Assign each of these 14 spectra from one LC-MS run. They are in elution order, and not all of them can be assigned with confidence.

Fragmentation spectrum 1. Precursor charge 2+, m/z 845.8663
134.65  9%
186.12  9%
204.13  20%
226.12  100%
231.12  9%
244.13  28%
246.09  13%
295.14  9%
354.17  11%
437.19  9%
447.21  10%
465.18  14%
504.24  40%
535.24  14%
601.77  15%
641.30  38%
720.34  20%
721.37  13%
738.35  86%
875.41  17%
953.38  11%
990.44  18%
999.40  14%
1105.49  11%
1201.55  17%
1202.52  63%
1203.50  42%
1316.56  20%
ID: GSVMNPN[Deamidated]DHPHGGGEGK 0.98
Elemental formula: C68H103N23O26S
Explained intensity: 78%
Backbone bonds with an ion: 11 of 16
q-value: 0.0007
Taxon: Streptococcus pneumoniae
Measured neutral mass: 1689.718 Da
Peaks accounted for: 204.13 (y(2)), 447.21 (y(5)), 504.24 (y(6)), 641.30 (y(7)), 738.35 (y(8)), 875.41 (y(9)), 990.44 (y(10)), 1105.49 (y(11)), 1202.52 (y(12)), 601.77 (y(12)++), 1316.56 (y(13)), 244.13 (b(3)), 953.38 (b(9)), 186.12 (y(2)-H2O), 720.34 (y(8)-H2O), 226.12 (b(3)-H2O), 231.12 (VM internal), 465.18 (PN[Deamidated]DH internal)

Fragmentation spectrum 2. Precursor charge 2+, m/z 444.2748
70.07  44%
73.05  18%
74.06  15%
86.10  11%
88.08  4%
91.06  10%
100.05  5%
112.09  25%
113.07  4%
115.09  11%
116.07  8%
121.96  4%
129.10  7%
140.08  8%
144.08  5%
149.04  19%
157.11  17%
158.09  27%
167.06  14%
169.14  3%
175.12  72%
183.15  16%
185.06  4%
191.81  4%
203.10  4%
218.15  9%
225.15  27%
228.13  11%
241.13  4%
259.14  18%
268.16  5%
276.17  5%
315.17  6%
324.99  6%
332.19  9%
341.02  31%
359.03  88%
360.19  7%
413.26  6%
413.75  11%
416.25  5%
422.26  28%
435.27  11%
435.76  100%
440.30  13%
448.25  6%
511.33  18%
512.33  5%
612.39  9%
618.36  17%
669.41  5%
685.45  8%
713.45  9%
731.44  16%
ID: RLGLATTR 0.99
Elemental formula: C37H70N14O11
Explained intensity: 45%
Backbone bonds with an ion: 6 of 7
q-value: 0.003
Taxon: Streptococcus pneumoniae
Measured neutral mass: 886.535 Da
Peaks accounted for: 175.12 (y(1)), 276.17 (y(2)), 448.25 (y(4)), 618.36 (y(6)), 731.44 (y(7)), 440.30 (b(4)), 511.33 (b(5)), 612.39 (b(6)), 157.11 (y(1)-H2O), 158.09 (y(1)-NH3), 259.14 (y(2)-NH3), 360.19 (y(3)-NH3), 435.27 (p-H2O++), 435.76 (p-NH3++), 74.06 (Imm-T), 86.10 (Imm-L/I), 112.09 (Imm-R-NH3)

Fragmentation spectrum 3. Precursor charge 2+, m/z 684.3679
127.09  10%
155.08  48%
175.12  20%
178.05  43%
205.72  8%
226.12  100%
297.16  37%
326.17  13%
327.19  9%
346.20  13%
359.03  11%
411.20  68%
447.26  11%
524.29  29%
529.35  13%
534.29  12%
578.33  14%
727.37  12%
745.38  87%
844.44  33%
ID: [Delta:H(2)C(2)]-AGAANIVPNSTGAAK 0.90
Explained intensity: 72%
Backbone bonds with an ion: 9 of 14
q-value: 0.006
Taxon: Streptococcus pneumoniae
Measured neutral mass: 1366.721 Da
Peaks accounted for: 346.20 (y(4)), 447.26 (y(5)), 534.29 (y(6)), 745.38 (y(8)), 155.08 (b(2)), 226.12 (b(3)), 297.16 (b(4)), 411.20 (b(5)), 524.29 (b(6)), 727.37 (y(8)-H2O), 127.09 (a(2))

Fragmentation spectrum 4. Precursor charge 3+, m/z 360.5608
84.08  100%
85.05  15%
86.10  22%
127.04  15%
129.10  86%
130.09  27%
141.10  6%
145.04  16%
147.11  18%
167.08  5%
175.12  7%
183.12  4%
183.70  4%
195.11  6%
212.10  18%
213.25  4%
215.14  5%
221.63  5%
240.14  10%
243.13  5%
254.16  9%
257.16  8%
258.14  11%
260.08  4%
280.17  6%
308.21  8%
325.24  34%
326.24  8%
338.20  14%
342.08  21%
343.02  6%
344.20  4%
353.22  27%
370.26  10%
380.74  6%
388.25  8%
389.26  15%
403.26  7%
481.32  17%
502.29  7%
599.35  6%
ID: [Delta:H(2)C(2)]-RAVKPNLQK 0.80
Measured neutral mass: 1078.661 Da
Peaks accounted for: 147.11 (y(1)), 388.25 (y(3)), 502.29 (y(4)), 599.35 (y(5)), 183.12 (b(1)), 254.16 (b(2)), 353.22 (b(3)), 481.32 (b(4)), 403.26 (b(7)++), 129.10 (y(1)-H2O), 257.16 (y(2)-H2O), 258.14 (y(2)-NH3), 338.20 (b(6)-NH3++), 325.24 (a(3)), 86.10 (Imm-L/I)

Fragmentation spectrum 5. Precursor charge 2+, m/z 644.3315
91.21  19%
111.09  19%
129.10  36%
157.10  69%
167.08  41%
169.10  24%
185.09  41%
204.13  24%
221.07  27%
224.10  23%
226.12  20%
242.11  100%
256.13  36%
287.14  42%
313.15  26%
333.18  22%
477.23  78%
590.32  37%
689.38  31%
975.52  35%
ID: [Acetyl]-AAGASAQVLGSEGK 0.85
Elemental formula: C53H90N16O21
Explained intensity: 81%
Backbone bonds with an ion: 8 of 13
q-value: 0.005
Taxon: Streptococcus pneumoniae
Measured neutral mass: 1286.648 Da
Peaks accounted for: 204.13 (y(2)), 333.18 (y(3)), 477.23 (y(5)), 590.32 (y(6)), 689.38 (y(7)), 975.52 (y(10)), 185.09 (b(2)), 242.11 (b(3)), 313.15 (b(4)), 129.10 (y(1)-H2O), 167.08 (b(2)-H2O), 224.10 (b(3)-H2O), 157.10 (a(2)), 287.14 (SAQ internal)

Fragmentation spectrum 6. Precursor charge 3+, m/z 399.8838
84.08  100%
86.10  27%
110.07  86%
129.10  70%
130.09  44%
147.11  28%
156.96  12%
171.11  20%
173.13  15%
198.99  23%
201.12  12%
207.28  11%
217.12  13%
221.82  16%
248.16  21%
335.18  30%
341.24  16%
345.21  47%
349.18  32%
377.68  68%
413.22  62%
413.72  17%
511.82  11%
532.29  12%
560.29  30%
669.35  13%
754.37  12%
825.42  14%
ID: [Acetyl]-VRDFHGVPTK 0.90
Elemental formula: C54H84N16O15
Explained intensity: 71%
Backbone bonds with an ion: 7 of 9
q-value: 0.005
Taxon: Streptococcus pneumoniae
Measured neutral mass: 1196.630 Da
Peaks accounted for: 147.11 (y(1)), 248.16 (y(2)), 345.21 (y(3)), 413.22 (b(3)), 560.29 (b(4)), 349.18 (b(5)++), 754.37 (b(6)), 377.68 (b(6)++), 129.10 (y(1)-H2O), 130.09 (y(1)-NH3), 532.29 (a(4)), 84.08 (Imm-K-NH3), 110.07 (Imm-H)

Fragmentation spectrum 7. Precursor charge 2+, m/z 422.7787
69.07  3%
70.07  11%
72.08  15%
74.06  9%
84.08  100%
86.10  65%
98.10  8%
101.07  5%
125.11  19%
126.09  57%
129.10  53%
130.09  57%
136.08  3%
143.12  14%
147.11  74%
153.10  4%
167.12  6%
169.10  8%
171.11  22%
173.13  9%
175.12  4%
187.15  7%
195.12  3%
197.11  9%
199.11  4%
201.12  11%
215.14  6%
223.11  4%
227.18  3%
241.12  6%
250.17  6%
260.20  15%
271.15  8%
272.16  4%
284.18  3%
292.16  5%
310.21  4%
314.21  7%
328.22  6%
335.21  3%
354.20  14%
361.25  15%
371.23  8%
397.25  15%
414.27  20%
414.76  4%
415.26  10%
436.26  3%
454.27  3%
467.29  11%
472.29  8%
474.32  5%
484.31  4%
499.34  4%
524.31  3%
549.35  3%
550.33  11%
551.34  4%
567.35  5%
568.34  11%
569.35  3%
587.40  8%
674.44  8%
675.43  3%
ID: [Acetyl]-KSLITIK 0.90
Elemental formula: C39H73N9O11
Explained intensity: 69%
Backbone bonds with an ion: 6 of 6
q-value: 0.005
Taxon: Streptococcus pneumoniae
Measured neutral mass: 843.543 Da
Peaks accounted for: 147.11 (y(1)), 260.20 (y(2)), 361.25 (y(3)), 474.32 (y(4)), 587.40 (y(5)), 674.44 (y(6)), 171.11 (b(1)), 371.23 (b(3)), 484.31 (b(4)), 129.10 (y(1)-H2O), 130.09 (y(1)-NH3), 241.12 (b(2)-NH3), 354.20 (b(3)-NH3), 467.29 (b(4)-NH3), 567.35 (b(5)-H2O), 568.34 (b(5)-NH3), 284.18 (b(5)-H2O++), 143.12 (a(1)), 414.27 (p-NH3++), 173.13 (SL-CO internal), 187.15 (IT-CO internal), 201.12 (SL internal), 215.14 (IT internal), 227.18 (LI internal), 310.21 (LIT-H2O internal), 314.21 (SLI internal), 328.22 (LIT internal), 74.06 (Imm-T), 84.08 (Imm-K-NH3), 86.10 (Imm-L/I)

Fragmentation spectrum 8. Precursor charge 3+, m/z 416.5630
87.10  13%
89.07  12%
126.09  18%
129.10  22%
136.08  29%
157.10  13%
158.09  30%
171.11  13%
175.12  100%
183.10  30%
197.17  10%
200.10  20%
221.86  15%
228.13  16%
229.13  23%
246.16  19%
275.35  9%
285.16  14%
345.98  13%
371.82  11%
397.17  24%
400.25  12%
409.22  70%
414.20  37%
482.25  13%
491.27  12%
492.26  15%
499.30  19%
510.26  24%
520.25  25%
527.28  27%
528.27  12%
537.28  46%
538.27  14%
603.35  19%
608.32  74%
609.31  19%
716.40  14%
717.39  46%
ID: [Acetyl]-KNEIIAQYAR 0.85
Elemental formula: C55H90N16O17
Explained intensity: 62%
Backbone bonds with an ion: 9 of 9
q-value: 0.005
Taxon: Streptococcus pneumoniae
Measured neutral mass: 1246.667 Da
Peaks accounted for: 175.12 (y(1)), 246.16 (y(2)), 409.22 (y(3)), 537.28 (y(4)), 608.32 (y(5)), 171.11 (b(1)), 285.16 (b(2)), 414.20 (b(3)), 527.28 (b(4)), 158.09 (y(1)-NH3), 229.13 (y(2)-NH3), 520.25 (y(4)-NH3), 397.17 (b(3)-NH3), 510.26 (b(4)-NH3), 528.27 (b(9)-H2O++), 200.10 (AQ internal), 136.08 (Imm-Y)

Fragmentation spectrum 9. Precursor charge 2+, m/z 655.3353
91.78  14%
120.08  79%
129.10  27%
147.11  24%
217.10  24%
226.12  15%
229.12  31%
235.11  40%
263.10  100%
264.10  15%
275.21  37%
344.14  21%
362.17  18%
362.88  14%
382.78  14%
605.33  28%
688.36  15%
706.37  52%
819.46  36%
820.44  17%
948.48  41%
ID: FDVELTSAGDKK 0.99
Elemental formula: C57H92N14O21
Explained intensity: 80%
Backbone bonds with an ion: 7 of 11
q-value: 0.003
Taxon: Streptococcus pneumoniae
Measured neutral mass: 1308.656 Da
Peaks accounted for: 147.11 (y(1)), 275.21 (y(2)), 605.33 (y(6)), 706.37 (y(7)), 819.46 (y(8)), 948.48 (y(9)), 263.10 (b(2)), 362.17 (b(3)), 129.10 (y(1)-H2O), 688.36 (y(7)-H2O), 235.11 (a(2)), 229.12 (VE internal), 120.08 (Imm-F)

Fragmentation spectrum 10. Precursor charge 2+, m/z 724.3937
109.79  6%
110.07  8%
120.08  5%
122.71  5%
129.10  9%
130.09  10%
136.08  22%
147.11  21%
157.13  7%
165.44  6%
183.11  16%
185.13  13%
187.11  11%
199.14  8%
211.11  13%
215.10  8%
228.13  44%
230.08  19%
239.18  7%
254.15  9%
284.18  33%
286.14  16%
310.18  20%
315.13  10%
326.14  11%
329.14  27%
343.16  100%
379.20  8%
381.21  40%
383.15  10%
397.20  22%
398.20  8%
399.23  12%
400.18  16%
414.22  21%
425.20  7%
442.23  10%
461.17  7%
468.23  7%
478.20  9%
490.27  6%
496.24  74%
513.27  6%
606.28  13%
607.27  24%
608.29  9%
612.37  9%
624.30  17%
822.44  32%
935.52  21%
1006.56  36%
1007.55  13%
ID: LNDVALVVQN[Deamidated]AYK 0.98
Elemental formula: C65H106N16O21
Explained intensity: 69%
Backbone bonds with an ion: 10 of 12
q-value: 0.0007
Taxon: Streptococcus pneumoniae
Measured neutral mass: 1446.773 Da
Peaks accounted for: 147.11 (y(1)), 310.18 (y(2)), 381.21 (y(3)), 496.24 (y(4)), 624.30 (y(5)), 822.44 (y(7)), 935.52 (y(8)), 1006.56 (y(9)), 228.13 (b(2)), 343.16 (b(3)), 442.23 (b(4)), 513.27 (b(5)), 129.10 (y(1)-H2O), 130.09 (y(1)-NH3), 607.27 (y(5)-NH3), 211.11 (b(2)-NH3), 326.14 (b(3)-NH3), 425.20 (b(4)-NH3), 157.13 (AL-CO internal), 185.13 (AL internal), 199.14 (VV internal), 230.08 (ND internal), 286.14 (DVA internal), 329.14 (NDV internal), 400.18 (NDVA internal), 136.08 (Imm-Y)

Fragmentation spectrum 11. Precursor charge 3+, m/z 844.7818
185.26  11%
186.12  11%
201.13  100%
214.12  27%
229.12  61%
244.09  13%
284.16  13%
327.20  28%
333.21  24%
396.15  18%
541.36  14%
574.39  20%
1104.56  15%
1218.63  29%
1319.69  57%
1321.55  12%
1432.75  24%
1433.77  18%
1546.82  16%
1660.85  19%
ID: VEENSTIVNLLTNTENADKISVK selected as M+1 0.90
Elemental formula: C107H183N29O41
Explained intensity: 54%
Backbone bonds with an ion: 7 of 22
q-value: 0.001
Taxon: Streptococcus pneumoniae
Measured neutral mass: 2531.324 Da (M+1 peak)
Peaks accounted for: 333.21 (y(3)), 574.39 (y(5)), 1104.56 (y(10)), 1218.63 (y(11)), 1319.69 (y(12)), 1432.75 (y(13)), 229.12 (b(2)), 214.12 (VN internal), 327.20 (IVN internal)

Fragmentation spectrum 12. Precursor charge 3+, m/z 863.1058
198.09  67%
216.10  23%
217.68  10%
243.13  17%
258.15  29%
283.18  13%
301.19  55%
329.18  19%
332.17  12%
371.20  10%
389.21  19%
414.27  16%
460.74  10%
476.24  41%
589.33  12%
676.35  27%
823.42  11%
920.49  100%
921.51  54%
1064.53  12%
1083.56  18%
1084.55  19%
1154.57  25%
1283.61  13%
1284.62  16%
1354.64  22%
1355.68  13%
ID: ASGLLEQLGLGGHAEAYPFSLSGGQK 0.50; else ASGLLEQLGLAGHADAYPFSLSGGQK 0.40
Different peptides fit this precursor.
Measured neutral mass: 2586.296 Da
Peaks accounted for for the leading candidate: 389.21 (y(4)), 476.24 (y(5)), 589.33 (y(6)), 676.35 (y(7)), 823.42 (y(8)), 920.49 (y(9)), 460.74 (y(9)++), 1083.56 (y(10)), 1154.57 (y(11)), 1283.61 (y(12)), 1354.64 (y(13)), 216.10 (b(3)), 329.18 (b(4)), 258.15 (y(2)-NH3), 1064.53 (y(21)-H2O++), 243.13 (LE internal)

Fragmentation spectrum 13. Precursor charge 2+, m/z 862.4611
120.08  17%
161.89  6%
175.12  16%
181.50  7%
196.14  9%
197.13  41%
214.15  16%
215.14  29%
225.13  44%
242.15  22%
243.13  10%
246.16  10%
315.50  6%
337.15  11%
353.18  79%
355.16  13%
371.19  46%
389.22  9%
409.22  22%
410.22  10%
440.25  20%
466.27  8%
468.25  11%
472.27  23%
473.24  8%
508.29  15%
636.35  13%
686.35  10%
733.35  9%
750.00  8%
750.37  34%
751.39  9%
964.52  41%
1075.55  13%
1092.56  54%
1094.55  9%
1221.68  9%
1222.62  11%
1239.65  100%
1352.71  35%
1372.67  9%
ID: ELQIFQTLNQVYAR selected as M+1 0.99
Elemental formula: C78H123N21O23
Explained intensity: 71%
Backbone bonds with an ion: 10 of 13
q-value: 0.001
Taxon: Streptococcus pneumoniae
Measured neutral mass: 1722.908 Da (M+1 peak)
Peaks accounted for: 175.12 (y(1)), 246.16 (y(2)), 409.22 (y(3)), 508.29 (y(4)), 636.35 (y(5)), 964.52 (y(8)), 1092.56 (y(9)), 1239.65 (y(10)), 1352.71 (y(11)), 243.13 (b(2)), 371.19 (b(3)), 733.35 (y(6)-NH3), 1075.55 (y(9)-NH3), 1222.62 (y(10)-NH3), 225.13 (b(2)-H2O), 353.18 (b(3)-H2O), 466.27 (b(4)-H2O), 215.14 (a(2)), 214.15 (LQ-CO internal), 242.15 (LQ internal), 389.22 (QIF internal), 120.08 (Imm-F)

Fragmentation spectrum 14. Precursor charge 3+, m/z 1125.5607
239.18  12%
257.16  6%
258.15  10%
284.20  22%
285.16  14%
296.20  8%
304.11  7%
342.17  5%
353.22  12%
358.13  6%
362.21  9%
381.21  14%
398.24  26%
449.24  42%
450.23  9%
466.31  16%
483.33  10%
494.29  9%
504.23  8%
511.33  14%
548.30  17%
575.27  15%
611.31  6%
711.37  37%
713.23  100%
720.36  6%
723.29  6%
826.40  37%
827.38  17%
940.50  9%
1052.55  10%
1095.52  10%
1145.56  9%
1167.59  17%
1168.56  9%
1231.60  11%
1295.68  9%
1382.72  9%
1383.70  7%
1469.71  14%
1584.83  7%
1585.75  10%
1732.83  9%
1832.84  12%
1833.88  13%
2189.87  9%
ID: GILNISDTVTAVNDQTFDSSKDLIDYVSSQK selected as M+1 0.45; else GILNISDTVTAVDDQTFDSSKDLIDYVSSQK 0.45
Different peptides fit this precursor.
Measured neutral mass: 3373.660 Da (M+1 peak)
Peaks accounted for for the leading candidate: 362.21 (y(3)), 449.24 (y(4)), 548.30 (y(5)), 711.37 (y(6)), 826.40 (y(7)), 1052.55 (y(9)), 1167.59 (y(10)), 1295.68 (y(11)), 1382.72 (y(12)), 1095.52 (y(19)++), 284.20 (b(3)), 398.24 (b(4)), 511.33 (b(5)), 257.16 (y(2)-H2O), 258.15 (y(2)-NH3), 381.21 (b(4)-NH3), 494.29 (b(5)-NH3), 483.33 (a(5)), 285.16 (AVN internal), 304.11 (SDT internal), 358.13 (NDQ internal)

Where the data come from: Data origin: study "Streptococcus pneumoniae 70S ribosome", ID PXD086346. Material from Streptococcus pneumoniae TIGR4 was analysed. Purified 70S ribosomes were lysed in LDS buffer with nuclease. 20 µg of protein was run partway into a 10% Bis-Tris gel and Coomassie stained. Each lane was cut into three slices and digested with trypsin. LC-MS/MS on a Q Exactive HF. Recorded for this sample: strain: TIGR4; material: purified 70S ribosome; genotype: wild type; extract: in-gel trypsin digest, three gel slices. The digesting enzyme was trypsin. Instrument = Q Exactive HF.